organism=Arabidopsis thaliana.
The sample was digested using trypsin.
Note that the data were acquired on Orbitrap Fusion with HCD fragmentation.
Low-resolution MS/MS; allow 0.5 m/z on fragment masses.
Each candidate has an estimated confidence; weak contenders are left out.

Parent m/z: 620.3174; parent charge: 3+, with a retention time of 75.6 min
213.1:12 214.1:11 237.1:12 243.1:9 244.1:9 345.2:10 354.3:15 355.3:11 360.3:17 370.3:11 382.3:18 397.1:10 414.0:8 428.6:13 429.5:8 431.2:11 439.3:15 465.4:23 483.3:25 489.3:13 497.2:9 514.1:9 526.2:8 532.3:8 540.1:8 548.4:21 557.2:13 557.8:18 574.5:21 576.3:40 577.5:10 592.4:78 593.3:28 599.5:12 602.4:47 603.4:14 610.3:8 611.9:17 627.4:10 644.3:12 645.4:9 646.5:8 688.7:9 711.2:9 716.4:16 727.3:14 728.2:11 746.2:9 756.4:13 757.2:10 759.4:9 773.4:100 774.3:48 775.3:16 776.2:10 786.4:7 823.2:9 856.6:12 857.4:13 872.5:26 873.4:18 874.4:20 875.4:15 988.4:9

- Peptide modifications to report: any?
  No, none to report.

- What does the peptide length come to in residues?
  18 residues in total.

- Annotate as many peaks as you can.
  360.3 → y4
489.3 → y5
602.4 → y6
716.4 → y7
773.4 → y8
872.5 → y9
557.8 → y11^2+
644.3 → b6
874.4 → b8
756.4 → y8-NH3
727.3 → b7-H2O
857.4 → b8-NH3 or b17^2+
603.4 → y6 13C
774.3 → y8 13C
873.4 → y9 13C

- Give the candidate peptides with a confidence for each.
  NVESDVTELVGNIEGGVK
Assignment confidence: high